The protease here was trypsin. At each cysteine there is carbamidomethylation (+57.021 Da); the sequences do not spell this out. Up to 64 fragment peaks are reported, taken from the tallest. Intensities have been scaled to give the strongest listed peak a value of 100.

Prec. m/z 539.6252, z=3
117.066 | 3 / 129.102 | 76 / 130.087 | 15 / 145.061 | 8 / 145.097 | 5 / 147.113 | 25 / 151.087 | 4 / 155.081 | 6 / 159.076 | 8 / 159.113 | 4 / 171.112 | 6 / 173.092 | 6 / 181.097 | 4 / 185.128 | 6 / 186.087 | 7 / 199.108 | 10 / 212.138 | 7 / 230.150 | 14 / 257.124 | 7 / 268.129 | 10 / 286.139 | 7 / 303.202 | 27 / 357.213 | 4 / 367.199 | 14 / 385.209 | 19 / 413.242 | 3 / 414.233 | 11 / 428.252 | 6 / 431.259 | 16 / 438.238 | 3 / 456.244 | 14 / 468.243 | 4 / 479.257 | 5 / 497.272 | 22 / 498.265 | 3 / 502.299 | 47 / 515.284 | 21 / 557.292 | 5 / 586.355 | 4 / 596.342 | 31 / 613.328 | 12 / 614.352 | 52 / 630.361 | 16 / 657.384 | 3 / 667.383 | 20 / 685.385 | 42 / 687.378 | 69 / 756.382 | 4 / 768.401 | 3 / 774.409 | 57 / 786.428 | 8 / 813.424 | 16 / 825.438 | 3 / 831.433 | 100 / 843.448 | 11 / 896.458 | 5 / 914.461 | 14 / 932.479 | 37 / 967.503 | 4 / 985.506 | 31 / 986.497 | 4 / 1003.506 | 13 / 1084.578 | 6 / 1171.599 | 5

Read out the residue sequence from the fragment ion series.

The 3+ precursor at m/z 539.6252 corresponds to a neutral mass of 1615.854 Da.

Reading from the C-terminal end, the y series starts at water plus a proton (19.018):
y1 147.113: +128.095 = K
y ion 303.202: +156.089 = possibly R, or G + V (order not shown)
y ion 431.259: +128.057 = Q
y ion 502.299: +71.040 = A
y ion 630.361: +128.062 = Q
y ion 687.378: +57.017 = G
y ion 774.409: +87.031 = S
y ion 831.433: +57.024 = G
y ion 932.479: +101.046 = T
y ion 1003.506: +71.027 = A
Gap from the last y ion to MH+: 613.36 = a stretch of undetermined residues

Take a proton (1.007) as the start and read the b series from the N-terminus:
b2 230.150: +229.143 = possibly K + T (order not shown)
b4 428.252: +198.102 = possibly P + T (order not shown)
b5 515.284: +87.032 = S
b6 614.352: +99.068 = V
b7 685.385: +71.033 = A
b8 786.428: +101.043 = T
b9 843.448: +57.020 = G

Result: [229.143 Da][198.102 Da]SVATGSGQAQ[156.089 Da]K, incomplete where a mass is shown.

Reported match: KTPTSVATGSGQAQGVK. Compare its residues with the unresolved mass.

229.143 = KT (calculated 229.143)
198.102 = PT (calculated 198.100)
156.089 = GV (calculated 156.090)
The peptide's calculated mass is 1615.853 Da.

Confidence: 0.99
Labelled peaks: y9 831.433, y1-H2O 129.102, y7 687.378, y8 774.409, b6 614.352, y5 502.299, b7 685.385, y10 932.479, y11-H2O 985.506, b6-H2O 596.342, y3 303.202, y1 147.113, b5-H2O 497.272, b5 515.284, b7-H2O 667.383, b8-NH3^2 385.209, y4 431.259, y9-H2O 813.424, y6 630.361, y1-NH3 130.087, b2 230.150, y10-H2O 914.461, PTSVA internal 456.244, y11 1003.506, y6-NH3 613.328, y4-NH3 414.233, b9 843.448, PTS-H2O internal 268.129, TP internal 199.108, GS internal 145.061, b8 786.428, TG internal 159.076, GQA internal 257.124, GQ internal 186.087, b2-H2O 212.138, PTS internal 286.139, AT internal 173.092, b4 428.252, AT-H2O internal 155.081, VA internal 171.112, y12-H2O 1084.578, AT-CO internal 145.097, y13-H2O 1171.599, PTSVAT internal 557.292, y11-NH3 986.497, TP-H2O internal 181.097, a6 586.355, b9-H2O 825.438, GS-CO internal 117.066